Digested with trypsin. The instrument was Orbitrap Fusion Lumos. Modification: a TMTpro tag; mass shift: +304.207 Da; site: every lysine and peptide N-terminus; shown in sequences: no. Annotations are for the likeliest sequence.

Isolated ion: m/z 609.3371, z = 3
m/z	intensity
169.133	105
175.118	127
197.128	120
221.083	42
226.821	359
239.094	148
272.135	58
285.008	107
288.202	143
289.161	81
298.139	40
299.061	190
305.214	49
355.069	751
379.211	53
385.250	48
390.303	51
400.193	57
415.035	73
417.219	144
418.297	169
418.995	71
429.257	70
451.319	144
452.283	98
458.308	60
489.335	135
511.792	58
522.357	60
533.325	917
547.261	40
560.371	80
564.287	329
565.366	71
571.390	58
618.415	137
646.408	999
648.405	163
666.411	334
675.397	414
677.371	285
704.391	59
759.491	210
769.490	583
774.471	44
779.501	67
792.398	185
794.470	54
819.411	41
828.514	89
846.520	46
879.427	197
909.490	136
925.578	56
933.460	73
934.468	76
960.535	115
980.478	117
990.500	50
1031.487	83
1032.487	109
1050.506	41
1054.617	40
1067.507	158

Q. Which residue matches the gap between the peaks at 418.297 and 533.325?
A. The step is 115.028; aspartate (D) has residue mass 115.027 and matches it.

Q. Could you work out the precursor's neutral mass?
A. From (m/z − 1.00728) × 3 we get 1824.989 Da.

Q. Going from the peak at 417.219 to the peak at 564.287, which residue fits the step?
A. That is a gap of 147.068, so it matches phenylalanine (F) (residue mass 147.068).

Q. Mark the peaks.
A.
- y1 +R, 175.118
- y2 +N, 289.161
- y3 +Q, 417.219
- y4 +F, 564.287
- y5 +L, 677.371
- y6 +D, 792.398
- y7 +S, 879.427
- y8 +T, 980.478
- y9 +S, 1067.507
- b1 +L, 418.297
- b2 +D, 533.325
- b3 +L, 646.408
- b4 +L, 759.491
- b5 +S, 846.520
- y2-NH3, 272.135
- y3-NH3, 400.193
- y4-NH3, 547.261
- b5-H2O, 828.514
- a1, 390.303
- a3, 618.415
- cleaved tag, 305.214

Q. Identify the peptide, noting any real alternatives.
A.
1) LDLLSTSDLFQNR 0.99

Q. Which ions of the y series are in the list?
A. y1, y2, y3, y4, y5, y6, y7, y8 and y9.

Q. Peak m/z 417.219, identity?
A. The identity of the m/z 417.219 peak is y3: the last 3 residues (QNR), charge 1+.